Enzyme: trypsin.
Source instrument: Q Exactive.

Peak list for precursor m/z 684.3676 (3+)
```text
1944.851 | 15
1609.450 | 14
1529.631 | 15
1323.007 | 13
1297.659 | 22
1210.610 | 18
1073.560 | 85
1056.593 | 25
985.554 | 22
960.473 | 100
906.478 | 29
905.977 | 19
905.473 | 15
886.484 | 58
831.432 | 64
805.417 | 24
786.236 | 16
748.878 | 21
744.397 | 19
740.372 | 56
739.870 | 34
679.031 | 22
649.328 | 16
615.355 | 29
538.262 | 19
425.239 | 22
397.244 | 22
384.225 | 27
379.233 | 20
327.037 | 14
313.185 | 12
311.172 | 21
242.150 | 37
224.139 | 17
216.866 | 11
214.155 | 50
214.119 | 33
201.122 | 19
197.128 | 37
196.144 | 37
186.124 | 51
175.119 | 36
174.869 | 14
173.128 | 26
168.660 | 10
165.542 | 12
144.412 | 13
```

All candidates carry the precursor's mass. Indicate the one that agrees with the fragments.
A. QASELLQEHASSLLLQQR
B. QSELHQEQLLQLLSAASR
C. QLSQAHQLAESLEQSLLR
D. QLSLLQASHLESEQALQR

D.

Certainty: 0.99
Peak annotations: [(173.128, "int LS-CO"), (175.119, "y1+"), (201.122, "int LS"), (214.155, "a2+"), (224.139, "b2-H2O+"), (242.150, "b2+"), (311.172, "b3-H2O+"), (313.185, "int LQA"), (425.239, "b4-NH3+"), (615.355, "y5+"), (649.328, "y11++"), (739.870, "y13-H2O++"), (740.372, "y13-NH3++"), (744.397, "y6+"), (748.878, "y13++"), (805.417, "y14++"), (831.432, "y7+"), (905.473, "y16++"), (905.977, "y16++ isotope"), (906.478, "y16++ 2nd isotope"), (960.473, "y8+"), (1073.560, "y9+"), (1210.610, "y10+"), (1297.659, "y11+")]